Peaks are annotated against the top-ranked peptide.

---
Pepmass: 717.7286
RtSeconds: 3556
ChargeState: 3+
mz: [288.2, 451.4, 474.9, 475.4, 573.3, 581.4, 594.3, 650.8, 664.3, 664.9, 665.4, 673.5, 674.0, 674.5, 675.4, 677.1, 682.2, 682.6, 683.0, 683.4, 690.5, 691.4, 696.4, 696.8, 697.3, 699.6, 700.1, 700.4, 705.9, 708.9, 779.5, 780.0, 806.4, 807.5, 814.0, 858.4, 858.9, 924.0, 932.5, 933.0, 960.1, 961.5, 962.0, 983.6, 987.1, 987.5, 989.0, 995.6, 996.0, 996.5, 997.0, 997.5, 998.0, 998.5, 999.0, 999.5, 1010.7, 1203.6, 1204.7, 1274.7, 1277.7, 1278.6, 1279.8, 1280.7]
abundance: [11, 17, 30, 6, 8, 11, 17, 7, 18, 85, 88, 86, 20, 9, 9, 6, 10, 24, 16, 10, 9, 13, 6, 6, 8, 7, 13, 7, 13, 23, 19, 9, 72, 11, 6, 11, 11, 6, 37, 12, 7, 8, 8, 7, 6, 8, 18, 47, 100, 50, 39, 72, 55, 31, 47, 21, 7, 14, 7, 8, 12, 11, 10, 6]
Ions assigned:
- 288.2: y(2)+ +LR
- 474.9: y(5)++ +K[TMTpro]VE
- 673.5: y(9)++
- 779.5: y(11)++ +PD
- 858.4: y(13)++ +SA
- 594.3: b(3)+ +[TMTpro]-MSA
- 691.4: b(4)+ +P
- 806.4: b(5)+ +D
- 1203.6: b(9)+
- 932.5: b(12)++ +K[TMTpro]VE
- 989.0: b(13)++ +L
- 664.3: y(9)-H2O++
- 807.5: b(5)+ isotope
- 1204.7: b(9)+ isotope
Best hit: [TMTpro]-MSAPDQGPDK[TMTpro]VELR
Match confidence: 99%
Molecular formula: C80[13C]14H157N21[15N]4O29S
Monoisotopic mass: 2150.1651 Da
Mass error: -0.5 ppm
Bonds covered: 7 of 13
From protein: Lipoprotein (KY5_4783, A0A291QDL8)
Protein positions: 91-104
Measured neutral mass: 2150.164 Da
Order taken from the database: S2-A3, Q6-D9, K10-E12

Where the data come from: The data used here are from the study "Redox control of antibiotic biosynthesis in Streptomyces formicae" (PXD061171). The specimen is from Streptomyces formicae. Sample conditions: material: whole-cell biomass; medium: SFM agar; time: 5 days growth. The peptides result from digestion with trypsin. Tandem mass spectra were obtained on Orbitrap Eclipse by means of CID fragmentation. Expect fragment mass errors of up to 0.5 m/z.